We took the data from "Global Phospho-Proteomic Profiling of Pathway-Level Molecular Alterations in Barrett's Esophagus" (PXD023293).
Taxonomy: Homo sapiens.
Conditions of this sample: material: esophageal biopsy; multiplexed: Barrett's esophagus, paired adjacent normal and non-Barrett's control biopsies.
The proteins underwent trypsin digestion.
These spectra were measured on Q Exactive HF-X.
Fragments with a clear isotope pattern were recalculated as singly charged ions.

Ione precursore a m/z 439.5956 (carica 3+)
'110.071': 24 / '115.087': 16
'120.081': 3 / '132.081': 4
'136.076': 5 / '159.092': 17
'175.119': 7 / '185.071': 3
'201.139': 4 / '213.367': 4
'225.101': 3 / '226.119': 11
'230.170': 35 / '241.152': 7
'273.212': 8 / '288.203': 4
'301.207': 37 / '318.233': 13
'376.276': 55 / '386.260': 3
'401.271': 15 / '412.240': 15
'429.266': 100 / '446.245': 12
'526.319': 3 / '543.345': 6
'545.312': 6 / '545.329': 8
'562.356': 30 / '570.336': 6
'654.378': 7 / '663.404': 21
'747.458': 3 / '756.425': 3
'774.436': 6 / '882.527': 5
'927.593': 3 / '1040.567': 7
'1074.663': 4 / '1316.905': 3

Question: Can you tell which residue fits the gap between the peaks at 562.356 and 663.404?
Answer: The step is 101.048; threonine (T) has residue mass 101.048 and matches it.

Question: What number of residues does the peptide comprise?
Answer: The peptide has 7 residues.

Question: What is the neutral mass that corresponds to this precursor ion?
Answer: The calculation (m/z − 1.00728) × 3 returns 1315.765 Da.

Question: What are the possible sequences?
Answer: (tmt)-AQPQTWK(tmt)
Conf.: high, 99%

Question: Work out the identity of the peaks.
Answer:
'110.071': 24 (?) / '115.087': 16 (?)
'120.081': 3 (?) / '132.081': 4 (?)
'136.076': 5 (?) / '159.092': 17 (W immonium)
'175.119': 7 (?) / '185.071': 3 (?)
'201.139': 4 (?) / '213.367': 4 (?)
'225.101': 3 (?) / '226.119': 11 (int(QP))
'230.170': 35 (whole tag) / '241.152': 7 (?)
'273.212': 8 (a1) / '288.203': 4 (?)
'301.207': 37 (b1) / '318.233': 13 (?)
'376.276': 55 (y1) / '386.260': 3 (?)
'401.271': 15 (a2) / '412.240': 15 (b2-NH3)
'429.266': 100 (b2) / '446.245': 12 (?)
'526.319': 3 (b3) / '543.345': 6 (?)
'545.312': 6 (?) / '545.329': 8 (y2-NH3)
'562.356': 30 (y2) / '570.336': 6 (?)
'654.378': 7 (b4) / '663.404': 21 (y3)
'747.458': 3 (?) / '756.425': 3 (?)
'774.436': 6 (y4-NH3) / '882.527': 5 (?)
'927.593': 3 (?) / '1040.567': 7 (?)
'1074.663': 4 (?) / '1316.905': 3 (?)

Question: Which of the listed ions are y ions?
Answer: y1, y2 and y3.

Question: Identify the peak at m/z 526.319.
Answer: At m/z 526.319: b3, corresponding to the first 3 residues (AQP), charge 1+.